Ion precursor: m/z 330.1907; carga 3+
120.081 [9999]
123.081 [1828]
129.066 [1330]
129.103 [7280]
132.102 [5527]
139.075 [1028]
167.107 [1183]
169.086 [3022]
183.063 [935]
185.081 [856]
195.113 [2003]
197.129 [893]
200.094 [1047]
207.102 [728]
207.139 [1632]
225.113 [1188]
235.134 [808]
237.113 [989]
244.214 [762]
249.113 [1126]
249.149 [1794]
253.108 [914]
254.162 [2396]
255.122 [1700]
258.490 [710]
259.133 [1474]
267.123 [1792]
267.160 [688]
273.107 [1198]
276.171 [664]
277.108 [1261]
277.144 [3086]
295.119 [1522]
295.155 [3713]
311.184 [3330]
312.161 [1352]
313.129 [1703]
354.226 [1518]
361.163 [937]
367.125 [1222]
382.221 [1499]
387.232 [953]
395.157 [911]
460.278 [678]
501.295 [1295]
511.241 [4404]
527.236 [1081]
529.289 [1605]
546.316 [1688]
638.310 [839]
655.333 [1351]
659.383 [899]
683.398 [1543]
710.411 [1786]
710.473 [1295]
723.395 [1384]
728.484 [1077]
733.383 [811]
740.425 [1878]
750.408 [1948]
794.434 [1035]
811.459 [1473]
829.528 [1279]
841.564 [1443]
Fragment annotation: 132.102 [y(1) +L], 460.278 [y(4) +KAE], 254.162 [b(2) +RP], 311.184 [b(3) +G], 382.221 [b(4) +A], 529.289 [b(5) +F], 710.411 [b(7)-18], 354.226 [a(4)], 501.295 [a(5)], 120.081 [Imm-F]
Best hit: RPGAFKAEL (fairly confident)
Precursor error: +0.1 ppm | Share of listed intensity explained: 27% | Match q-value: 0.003 | From protein: Myeloid-derived growth factor (MYDGF, Q969H8) | Organism: Homo sapiens | Neutral mass: 987.550 Da

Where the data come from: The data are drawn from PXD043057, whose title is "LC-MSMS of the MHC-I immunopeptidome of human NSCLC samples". Species: Homo sapiens. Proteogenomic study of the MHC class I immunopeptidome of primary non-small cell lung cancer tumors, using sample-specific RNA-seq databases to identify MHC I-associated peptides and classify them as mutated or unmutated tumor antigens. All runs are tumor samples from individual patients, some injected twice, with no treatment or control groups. The sample: material: lung tumor tissue; clinical group: non-small cell lung carcinoma; extract: MHC class I immunoprecipitation (W6/32), eluted peptides. No protease was added before measurement. The peptides were measured on orbitrap.